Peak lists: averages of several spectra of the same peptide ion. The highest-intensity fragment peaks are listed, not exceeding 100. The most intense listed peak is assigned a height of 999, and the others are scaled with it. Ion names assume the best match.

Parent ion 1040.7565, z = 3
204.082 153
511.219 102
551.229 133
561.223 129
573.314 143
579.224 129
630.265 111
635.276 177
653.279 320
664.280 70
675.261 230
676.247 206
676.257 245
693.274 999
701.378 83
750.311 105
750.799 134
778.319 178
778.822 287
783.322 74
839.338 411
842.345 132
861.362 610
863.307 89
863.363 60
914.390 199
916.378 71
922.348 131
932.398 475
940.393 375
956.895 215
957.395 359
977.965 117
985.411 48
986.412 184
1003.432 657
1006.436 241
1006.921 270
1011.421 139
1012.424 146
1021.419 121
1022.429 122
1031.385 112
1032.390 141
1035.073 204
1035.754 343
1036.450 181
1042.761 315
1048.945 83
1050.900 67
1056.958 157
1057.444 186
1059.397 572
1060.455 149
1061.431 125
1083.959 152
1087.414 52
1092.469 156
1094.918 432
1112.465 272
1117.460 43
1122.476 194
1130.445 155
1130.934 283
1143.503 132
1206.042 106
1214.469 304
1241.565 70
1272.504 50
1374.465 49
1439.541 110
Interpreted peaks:
m/z 511.219: y8 2+
m/z 561.223: b6-H2O
m/z 573.314: y5
m/z 579.224: b6
m/z 635.276: y10 2+
m/z 675.261: b7-H2O
m/z 676.257: b7-NH3
m/z 693.274: b7
m/z 701.378: y6
m/z 778.319: y14 2+
m/z 778.822: y14 2+ M+1
m/z 842.345: y15 2+
m/z 861.362: b9
m/z 914.390: b10-H2O
m/z 922.348: y16 2+
m/z 932.398: b10
m/z 985.411: b11-H2O
m/z 986.412: b11-NH3
m/z 1003.432: b11
m/z 1021.419: y8
m/z 1022.429: y8 M+1
m/z 1035.073: prec-NH3 3+
m/z 1059.397: y19 2+
m/z 1060.455: b12
m/z 1094.918: y20 2+
m/z 1117.460: b13
m/z 1122.476: y9
m/z 1130.445: y21 2+
m/z 1130.934: y21 2+ M+1
m/z 1214.469: y23 2+
ID: TDGASFNPAAAGGC[Carbamidomethyl]C[Carbamidomethyl]QGN[Deamidated]GGFTC[Carbamidomethyl]C[Carbamidomethyl]QTDLPK (95%)
PTMs: carbamidomethylation on C14, carbamidomethylation on C15, deamidation on N18, carbamidomethylation on C23 and carbamidomethylation on C24 | Matched intensity: 54%

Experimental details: The biological source of the sample is Zea mays. Dissociation method: CID.